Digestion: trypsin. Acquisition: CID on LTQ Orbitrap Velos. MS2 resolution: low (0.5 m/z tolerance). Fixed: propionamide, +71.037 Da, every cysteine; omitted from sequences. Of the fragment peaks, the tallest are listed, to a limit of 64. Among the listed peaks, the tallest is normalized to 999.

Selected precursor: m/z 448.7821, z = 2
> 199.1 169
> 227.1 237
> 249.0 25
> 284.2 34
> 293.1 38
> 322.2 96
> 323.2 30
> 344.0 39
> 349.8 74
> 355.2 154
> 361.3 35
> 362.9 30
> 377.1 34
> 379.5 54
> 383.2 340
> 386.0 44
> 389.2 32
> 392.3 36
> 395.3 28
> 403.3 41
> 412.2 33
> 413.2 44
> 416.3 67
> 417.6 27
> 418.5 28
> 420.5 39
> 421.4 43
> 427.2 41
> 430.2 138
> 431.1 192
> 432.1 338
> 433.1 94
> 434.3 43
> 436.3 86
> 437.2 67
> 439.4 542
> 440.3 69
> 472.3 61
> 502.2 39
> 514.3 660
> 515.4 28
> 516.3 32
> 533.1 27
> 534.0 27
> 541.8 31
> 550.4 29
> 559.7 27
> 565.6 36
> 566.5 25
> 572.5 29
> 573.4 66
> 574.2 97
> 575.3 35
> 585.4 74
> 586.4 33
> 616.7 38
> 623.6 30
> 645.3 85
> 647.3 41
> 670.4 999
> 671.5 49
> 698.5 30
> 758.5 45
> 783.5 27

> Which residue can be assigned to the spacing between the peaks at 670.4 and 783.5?
Spacing 113.1 -> leucine or isoleucine (L/I), residue mass 113.1.

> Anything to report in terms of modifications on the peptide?
None.

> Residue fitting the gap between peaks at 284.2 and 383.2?
Peak-to-peak difference 99.0; matches valine (V), residue mass 99.1.

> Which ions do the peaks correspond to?
* 514.3 = y4
* 670.4 = y6
* 783.5 = y7
* 227.1 = b2
* 284.2 = b3
* 383.2 = b4
* 199.1 = a2
* 355.2 = a4
* 439.4 = parent-H2O++
* 515.4 = y4 isotope
* 671.5 = y6 isotope

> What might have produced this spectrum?
IIGVPLER
Conf.: fairly high, 90%
Also possible: nothing close

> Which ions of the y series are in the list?
y4, y6 and y7.

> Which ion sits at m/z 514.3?
m/z 514.3 = y4; the last 4 residues (PLER), charge 1+.

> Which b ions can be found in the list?
b2, b3 and b4.